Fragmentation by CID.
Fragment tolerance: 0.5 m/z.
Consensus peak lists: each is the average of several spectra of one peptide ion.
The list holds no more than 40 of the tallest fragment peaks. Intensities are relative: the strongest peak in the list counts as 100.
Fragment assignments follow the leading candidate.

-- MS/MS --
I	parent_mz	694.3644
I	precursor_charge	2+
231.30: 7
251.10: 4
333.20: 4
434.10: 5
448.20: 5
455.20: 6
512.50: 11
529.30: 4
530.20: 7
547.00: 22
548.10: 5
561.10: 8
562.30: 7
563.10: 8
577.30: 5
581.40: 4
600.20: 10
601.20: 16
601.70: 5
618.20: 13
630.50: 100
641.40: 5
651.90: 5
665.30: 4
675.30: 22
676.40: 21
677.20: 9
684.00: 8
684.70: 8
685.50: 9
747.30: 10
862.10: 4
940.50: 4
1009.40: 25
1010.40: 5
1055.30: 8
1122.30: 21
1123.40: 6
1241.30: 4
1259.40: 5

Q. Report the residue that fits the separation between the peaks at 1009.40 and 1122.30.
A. Gap of 112.90 observed, consistent with residue mass 113.08 for leucine or isoleucine (L/I).

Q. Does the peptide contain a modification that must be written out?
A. None.

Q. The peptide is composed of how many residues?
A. A total of 12 residues.

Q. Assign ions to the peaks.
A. y3 333.20; y4 448.20; y5 577.30; y7 747.30; y9 1009.40; y10 1122.30; y11 1259.40; y11^2+ 630.50; b5 641.40; b8 940.50; b9 1055.30; precursor-18^2+ 685.50; y9 13C 1010.40; y10 13C 1123.40

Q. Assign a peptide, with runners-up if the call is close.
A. KHIFDAVEDSVK
Chance of being right: 0.99